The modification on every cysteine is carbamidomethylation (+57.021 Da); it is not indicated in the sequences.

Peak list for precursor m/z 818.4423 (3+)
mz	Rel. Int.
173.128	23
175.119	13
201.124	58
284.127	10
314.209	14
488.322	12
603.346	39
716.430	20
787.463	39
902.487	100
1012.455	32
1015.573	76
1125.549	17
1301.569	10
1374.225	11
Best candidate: SLLPEGSSPSLQEILDALDVTLR, 90%
Molecular formula: C107H181N27O38 | Theoretical neutral mass: 2452.3061 Da | Intensity explained: 83% | Bonds covered: 9 of 22 | Order not shown by the fragments: S1-L2, P4-I14, V20-L22
Fragment matches: a_2 = 173.128, y_1 = 175.119, b_2 = 201.124, b_3 = 314.209, y_4 = 488.322, y_5 = 603.346, y_6 = 716.430, y_7 = 787.463, y_8 = 902.487, y_9 = 1015.573

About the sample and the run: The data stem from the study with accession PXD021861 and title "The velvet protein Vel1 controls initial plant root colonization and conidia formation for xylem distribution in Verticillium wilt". Origin (species): Verticillium dahliae JR2. Proteins were cut into peptides with trypsin. MS/MS acquired on Q Exactive HF. Fragment peaks have been charge-reduced to 1+ wherever their charge could be determined.